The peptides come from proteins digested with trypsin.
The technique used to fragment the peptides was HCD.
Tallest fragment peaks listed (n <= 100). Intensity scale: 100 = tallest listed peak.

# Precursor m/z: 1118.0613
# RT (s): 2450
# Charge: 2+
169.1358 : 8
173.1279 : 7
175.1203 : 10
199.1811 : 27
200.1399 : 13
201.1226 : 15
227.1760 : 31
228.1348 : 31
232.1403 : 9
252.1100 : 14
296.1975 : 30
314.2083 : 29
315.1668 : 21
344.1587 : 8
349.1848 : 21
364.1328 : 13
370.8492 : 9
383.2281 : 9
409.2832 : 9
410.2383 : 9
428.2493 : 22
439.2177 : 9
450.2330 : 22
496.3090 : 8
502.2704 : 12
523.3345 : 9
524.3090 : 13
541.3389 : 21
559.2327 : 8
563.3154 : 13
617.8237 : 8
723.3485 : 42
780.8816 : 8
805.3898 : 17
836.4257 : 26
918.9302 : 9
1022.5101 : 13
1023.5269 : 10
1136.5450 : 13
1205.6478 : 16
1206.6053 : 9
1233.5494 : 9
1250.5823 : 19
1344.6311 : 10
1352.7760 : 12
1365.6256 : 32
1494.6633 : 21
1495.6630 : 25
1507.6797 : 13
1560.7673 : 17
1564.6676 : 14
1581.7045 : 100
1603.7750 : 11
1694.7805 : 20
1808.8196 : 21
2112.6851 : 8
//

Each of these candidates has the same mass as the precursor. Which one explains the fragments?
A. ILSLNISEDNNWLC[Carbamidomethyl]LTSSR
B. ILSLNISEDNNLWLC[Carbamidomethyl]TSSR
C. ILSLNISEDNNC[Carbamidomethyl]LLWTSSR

Option A.

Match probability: 99%
Matched peaks: 175.1203 (y1), 349.1848 (y3), 450.2330 (y4), 563.3154 (y5), 723.3485 (y6), 836.4257 (y7), 1022.5101 (y8), 1136.5450 (y9), 1250.5823 (y10), 1365.6256 (y11), 1494.6633 (y12), 1581.7045 (y13), 1694.7805 (y14), 1808.8196 (y15), 227.1760 (b2), 314.2083 (b3), 541.3389 (b5), 1564.6676 (y13-NH3), 296.1975 (b3-H2O), 409.2832 (b4-H2O), 524.3090 (b5-NH3), 199.1811 (a2), 173.1279 (int LS-CO), 200.1399 (int LN-CO), 201.1226 (int LS), 228.1348 (int LN), 315.1668 (int SLN), 428.2493 (int LSLN), 1495.6630 (y12 isotope)